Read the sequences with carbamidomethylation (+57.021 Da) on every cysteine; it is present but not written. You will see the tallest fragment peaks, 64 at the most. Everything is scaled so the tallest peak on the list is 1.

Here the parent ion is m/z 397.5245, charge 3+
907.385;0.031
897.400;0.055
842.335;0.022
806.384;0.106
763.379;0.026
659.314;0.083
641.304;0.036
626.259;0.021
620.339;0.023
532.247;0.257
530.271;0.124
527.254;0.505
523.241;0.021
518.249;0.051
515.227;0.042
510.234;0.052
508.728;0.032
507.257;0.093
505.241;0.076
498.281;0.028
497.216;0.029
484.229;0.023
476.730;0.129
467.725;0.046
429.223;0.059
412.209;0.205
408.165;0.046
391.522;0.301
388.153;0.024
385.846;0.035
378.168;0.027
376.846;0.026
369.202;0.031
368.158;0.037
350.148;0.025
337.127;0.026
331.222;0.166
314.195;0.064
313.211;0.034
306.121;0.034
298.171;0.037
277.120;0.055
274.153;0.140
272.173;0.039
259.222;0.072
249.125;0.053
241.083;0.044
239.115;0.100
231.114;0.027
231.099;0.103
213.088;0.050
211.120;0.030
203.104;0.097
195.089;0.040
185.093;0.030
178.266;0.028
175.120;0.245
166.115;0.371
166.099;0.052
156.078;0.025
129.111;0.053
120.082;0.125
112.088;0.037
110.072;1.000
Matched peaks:
| m/z | ion |
|---|---|
| 175.120 | y1 |
| 331.222 | y2 |
| 166.115 | y2++ |
| 274.153 | y4++ |
| 412.209 | y6++ |
| 476.730 | y7++ |
| 527.254 | y8++ |
| 239.115 | b2 |
| 368.158 | b3 |
| 515.227 | b4 |
| 508.728 | b8++ |
| 313.211 | y2-H2O |
| 314.195 | y2-NH3 |
| 429.223 | y3-NH3 |
| 530.271 | y4-NH3 |
| 659.314 | y5-NH3 |
| 806.384 | y6-NH3 |
| 467.725 | y7-H2O++ |
| 518.249 | y8-H2O++ |
| 350.148 | b3-H2O |
| 497.216 | b4-H2O |
| 626.259 | b5-H2O |
| 842.335 | b7-H2O |
| 211.120 | a2 |
| 391.522 | precursor-H2O+++ |
| 203.104 | int. TE-CO |
| 213.088 | int. TE-H2O |
| 231.099 | int. TE |
| 249.125 | int. EF-CO |
| 277.120 | int. EF |
| 378.168 | int. TEF |
| 110.072 | imm H |
| 112.088 | imm R-NH3 |
| 120.082 | imm F |
Best hit: HTEFETDRR (99%)
PTMs: none
Chemical formula: C49H75N17O18
Monoisotopic mass: 1189.5476 Da
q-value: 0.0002
Protein: Beta-1,2-glucan production associated transmembrane protein (ndvB, Q2K345)
Protein positions: 1730-1738
Precursor neutral mass: 1189.552 Da
Residues whose order the peaks leave open: T6-D7

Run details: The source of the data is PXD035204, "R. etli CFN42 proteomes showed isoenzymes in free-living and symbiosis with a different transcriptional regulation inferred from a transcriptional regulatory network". This one is from Rhizobium etli CFN 42. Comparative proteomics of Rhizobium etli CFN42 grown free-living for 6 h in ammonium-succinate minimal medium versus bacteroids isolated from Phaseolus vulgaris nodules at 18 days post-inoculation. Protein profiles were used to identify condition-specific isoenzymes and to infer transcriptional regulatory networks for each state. The proteins had been digested by trypsin. Instrument: LTQ (fragmentation by HCD).